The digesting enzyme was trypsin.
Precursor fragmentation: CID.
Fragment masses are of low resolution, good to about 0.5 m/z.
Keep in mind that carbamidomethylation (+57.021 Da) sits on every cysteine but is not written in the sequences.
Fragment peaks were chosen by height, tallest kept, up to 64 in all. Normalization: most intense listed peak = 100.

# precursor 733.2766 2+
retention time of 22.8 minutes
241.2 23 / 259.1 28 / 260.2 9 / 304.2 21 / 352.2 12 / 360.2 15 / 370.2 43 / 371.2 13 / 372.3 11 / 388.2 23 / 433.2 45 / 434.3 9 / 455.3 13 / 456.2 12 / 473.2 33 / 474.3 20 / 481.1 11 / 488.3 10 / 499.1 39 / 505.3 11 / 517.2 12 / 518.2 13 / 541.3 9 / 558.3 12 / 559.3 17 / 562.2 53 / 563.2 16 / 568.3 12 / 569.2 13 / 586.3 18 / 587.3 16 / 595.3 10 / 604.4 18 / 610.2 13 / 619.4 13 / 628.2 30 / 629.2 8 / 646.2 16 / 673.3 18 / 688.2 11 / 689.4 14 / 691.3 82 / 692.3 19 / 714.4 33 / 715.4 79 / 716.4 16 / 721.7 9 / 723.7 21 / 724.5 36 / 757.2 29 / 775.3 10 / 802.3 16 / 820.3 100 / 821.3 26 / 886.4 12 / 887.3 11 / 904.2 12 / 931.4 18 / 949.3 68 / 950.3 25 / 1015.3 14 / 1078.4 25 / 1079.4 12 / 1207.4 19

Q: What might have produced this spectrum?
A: EEEEEEEEEER (confidence 99%)

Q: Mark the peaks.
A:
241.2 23 b2-H2O / 259.1 28 b2 / 260.2 9 ? / 304.2 21 y2 / 352.2 12 ? / 360.2 15 a3 / 370.2 43 b3-H2O / 371.2 13 b3-H2O M+1 / 372.3 11 ? / 388.2 23 b3 / 433.2 45 y3 / 434.3 9 y3 M+1 / 455.3 13 ? / 456.2 12 ? / 473.2 33 ? / 474.3 20 ? / 481.1 11 ? / 488.3 10 ? / 499.1 39 b4-H2O / 505.3 11 ? / 517.2 12 b4 / 518.2 13 ? / 541.3 9 ? / 558.3 12 ? / 559.3 17 ? / 562.2 53 y4 / 563.2 16 y4 M+1 / 568.3 12 ? / 569.2 13 ? / 586.3 18 ? / 587.3 16 ? / 595.3 10 ? / 604.4 18 y9++ / 610.2 13 ? / 619.4 13 ? / 628.2 30 b5-H2O / 629.2 8 b5-H2O M+1 / 646.2 16 b5 / 673.3 18 ? / 688.2 11 ? / 689.4 14 ? / 691.3 82 y5 / 692.3 19 y5 M+1 / 714.4 33 ? / 715.4 79 ? / 716.4 16 ? / 721.7 9 ? / 723.7 21 ? / 724.5 36 precursor-H2O++ / 757.2 29 b6-H2O / 775.3 10 b6 / 802.3 16 y6-H2O / 820.3 100 y6 / 821.3 26 y6 M+1 / 886.4 12 ? / 887.3 11 ? / 904.2 12 b7 / 931.4 18 y7-H2O / 949.3 68 y7 / 950.3 25 y7 M+1 / 1015.3 14 b8-H2O / 1078.4 25 y8 / 1079.4 12 y8 M+1 / 1207.4 19 y9

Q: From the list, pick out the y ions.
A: y2, y3, y4, y5, y6, y7, y8 and y9.

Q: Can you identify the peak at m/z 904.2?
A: Ion: b7. m/z: 904.2. Corresponds to the first 7 residues (EEEEEEE), charge 1+.

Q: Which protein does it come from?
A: Nucleolus and neural progenitor protein-like N-terminal domain-containing protein (CGI_10016628, K1RXZ8), residues 200 to 210 (shared; other genes: 5).

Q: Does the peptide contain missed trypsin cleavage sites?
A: The peptide contains none.